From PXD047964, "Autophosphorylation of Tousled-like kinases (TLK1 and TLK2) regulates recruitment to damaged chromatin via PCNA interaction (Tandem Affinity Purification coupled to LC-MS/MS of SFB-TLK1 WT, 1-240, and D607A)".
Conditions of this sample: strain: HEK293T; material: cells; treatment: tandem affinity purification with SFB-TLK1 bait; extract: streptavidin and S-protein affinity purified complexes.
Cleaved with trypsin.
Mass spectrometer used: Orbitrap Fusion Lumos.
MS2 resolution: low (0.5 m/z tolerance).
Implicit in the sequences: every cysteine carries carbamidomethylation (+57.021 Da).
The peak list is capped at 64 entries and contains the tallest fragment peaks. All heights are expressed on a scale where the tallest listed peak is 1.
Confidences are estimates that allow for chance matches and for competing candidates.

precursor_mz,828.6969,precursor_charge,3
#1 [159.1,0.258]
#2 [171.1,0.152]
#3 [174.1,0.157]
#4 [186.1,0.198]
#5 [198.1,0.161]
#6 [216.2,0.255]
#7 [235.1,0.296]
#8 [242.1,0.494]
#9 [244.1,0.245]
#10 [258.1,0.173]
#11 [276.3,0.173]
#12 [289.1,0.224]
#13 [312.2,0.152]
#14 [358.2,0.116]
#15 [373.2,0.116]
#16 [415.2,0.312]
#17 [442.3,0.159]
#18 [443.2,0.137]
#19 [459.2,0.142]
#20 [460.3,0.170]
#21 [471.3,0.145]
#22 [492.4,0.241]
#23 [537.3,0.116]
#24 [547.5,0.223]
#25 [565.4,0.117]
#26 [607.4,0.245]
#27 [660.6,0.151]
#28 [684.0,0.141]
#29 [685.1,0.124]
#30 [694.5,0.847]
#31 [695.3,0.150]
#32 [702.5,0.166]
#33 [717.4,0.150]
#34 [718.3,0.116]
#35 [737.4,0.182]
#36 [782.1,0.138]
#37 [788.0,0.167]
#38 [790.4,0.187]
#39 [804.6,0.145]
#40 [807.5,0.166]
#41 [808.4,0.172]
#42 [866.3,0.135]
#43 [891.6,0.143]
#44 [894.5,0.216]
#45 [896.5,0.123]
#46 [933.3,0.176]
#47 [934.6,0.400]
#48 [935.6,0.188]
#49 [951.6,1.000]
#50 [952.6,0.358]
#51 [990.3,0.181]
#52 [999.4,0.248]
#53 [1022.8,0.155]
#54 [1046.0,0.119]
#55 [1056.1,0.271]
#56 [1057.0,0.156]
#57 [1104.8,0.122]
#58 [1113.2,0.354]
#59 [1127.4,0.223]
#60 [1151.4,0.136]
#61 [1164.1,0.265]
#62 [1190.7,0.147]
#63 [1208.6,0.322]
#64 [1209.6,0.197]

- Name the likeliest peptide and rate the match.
  ASTNNESSNHSFGSLGSLSDKESE, probability 99%

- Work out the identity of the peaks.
  b2 = 159.1, y2 = 235.1, b5-NH3 = 471.3, y4 = 492.4, b11^2+ or y16^3+ = 565.4, y5 = 607.4, y6 = 694.5, y6 isotope = 695.3, y15^2+ or y7-NH3 = 790.4, y7 = 807.5, y8 = 894.5, y18^2+ = 934.6, y9 = 951.6, y9 isotope = 952.6, y19^2+ = 999.4, y20^2+ = 1056.1, y21^2+ = 1113.2, y12 = 1208.6, y12 isotope = 1209.6

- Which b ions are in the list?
  b2.

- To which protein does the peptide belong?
  Serine/threonine-protein kinase tousled-like 1 (TLK1, Q9UKI8), residues 87 to 110.